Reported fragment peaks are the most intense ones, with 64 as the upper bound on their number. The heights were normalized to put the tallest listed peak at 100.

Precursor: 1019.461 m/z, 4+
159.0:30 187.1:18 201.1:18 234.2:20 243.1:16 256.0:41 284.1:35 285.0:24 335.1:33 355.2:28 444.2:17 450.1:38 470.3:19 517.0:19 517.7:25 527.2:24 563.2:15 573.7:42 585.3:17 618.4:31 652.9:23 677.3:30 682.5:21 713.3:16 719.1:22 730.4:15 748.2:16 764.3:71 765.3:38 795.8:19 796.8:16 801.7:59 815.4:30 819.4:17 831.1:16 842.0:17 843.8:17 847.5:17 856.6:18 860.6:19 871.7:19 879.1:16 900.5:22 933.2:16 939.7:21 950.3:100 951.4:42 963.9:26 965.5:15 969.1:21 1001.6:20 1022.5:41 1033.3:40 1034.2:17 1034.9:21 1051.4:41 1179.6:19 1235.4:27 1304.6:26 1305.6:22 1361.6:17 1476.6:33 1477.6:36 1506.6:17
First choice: HM[+15.9949]NADTDYSIAEAAFNKGETAMTIN[+0.9840]GPWAWSNIDTSK
Match confidence: 85%
Could also be: something else - 15%
Elemental formula: C176H260N46O62S2
Calculated mass: 4073.8048 Da
Bond coverage: 14 of 36
Taxon: Escherichia coli
Neutral mass: 4073.815 Da
Fragment matches: 234.2 (y2) | 335.1 (y3) | 450.1 (y4) | 563.2 (y5) | 677.3 (y6) | 764.3 (y7) | 950.3 (y8) | 1304.6 (y11) | 652.9 (y11^2) | 1361.6 (y12) | 1476.6 (y13) | 585.3 (b5) | 1051.4 (b9) | 1235.4 (b11) | 618.4 (b11^2) | 1506.6 (b14) | 1033.3 (b9-H2O) | 795.8 (b22^3 or y14^2) | 159.0 (imm W) | 765.3 (y7 M+1) | 951.4 (y8 M+1) | 1305.6 (y11 M+1) | 1477.6 (y13 M+1)

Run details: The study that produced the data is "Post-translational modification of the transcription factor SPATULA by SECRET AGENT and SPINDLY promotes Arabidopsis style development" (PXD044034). Taxon: Arabidopsis thaliana. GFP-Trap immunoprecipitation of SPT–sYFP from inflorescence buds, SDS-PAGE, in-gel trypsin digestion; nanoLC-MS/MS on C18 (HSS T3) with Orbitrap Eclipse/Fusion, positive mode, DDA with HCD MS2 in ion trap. The proteins were cleaved with trypsin. Note that fragmentation was by HCD. Fragment m/z values are accurate only to about 0.5.